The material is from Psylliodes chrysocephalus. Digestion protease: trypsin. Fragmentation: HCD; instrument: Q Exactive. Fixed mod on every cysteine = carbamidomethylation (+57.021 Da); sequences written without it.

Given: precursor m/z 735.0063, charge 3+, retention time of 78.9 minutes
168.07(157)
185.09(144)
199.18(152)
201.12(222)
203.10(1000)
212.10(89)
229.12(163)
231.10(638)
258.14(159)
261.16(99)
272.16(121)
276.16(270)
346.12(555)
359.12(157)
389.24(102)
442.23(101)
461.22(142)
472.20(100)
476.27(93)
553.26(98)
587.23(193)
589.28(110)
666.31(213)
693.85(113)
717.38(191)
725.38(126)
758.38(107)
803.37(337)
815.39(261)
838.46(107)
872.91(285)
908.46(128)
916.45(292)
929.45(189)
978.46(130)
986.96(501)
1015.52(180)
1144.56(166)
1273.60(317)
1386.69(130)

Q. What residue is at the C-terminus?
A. Lysine, symbol K.

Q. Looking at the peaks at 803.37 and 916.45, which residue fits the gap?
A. The gap is 113.08, which matches leucine or isoleucine (L/I), residue mass 113.08.

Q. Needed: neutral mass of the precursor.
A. Subtract 1.00728 from the m/z and multiply the result by 3: 2201.997 Da.

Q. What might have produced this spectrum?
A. TEDLDNEIEEVLHNFEEK [very strong]

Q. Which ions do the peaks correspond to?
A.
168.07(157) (?)
185.09(144) (?)
199.18(152) (?)
201.12(222) (internal DL-CO)
203.10(1000) (y3^2)
212.10(89) (?)
229.12(163) (internal DL)
231.10(638) (b2)
258.14(159) (y2-H2O)
261.16(99) (?)
272.16(121) (?)
276.16(270) (y2)
346.12(555) (b3)
359.12(157) (internal DNE)
389.24(102) (?)
442.23(101) (?)
461.22(142) (?)
472.20(100) (?)
476.27(93) (?)
553.26(98) (?)
587.23(193) (?)
589.28(110) (?)
666.31(213) (y5)
693.85(113) (y11^2)
717.38(191) (?)
725.38(126) (?)
758.38(107) (y12^2)
803.37(337) (y6)
815.39(261) (y13^2)
838.46(107) (?)
872.91(285) (y14^2)
908.46(128) (?)
916.45(292) (y7)
929.45(189) (y15^2)
978.46(130) (?)
986.96(501) (y16^2)
1015.52(180) (y8)
1144.56(166) (y9)
1273.60(317) (y10)
1386.69(130) (y11)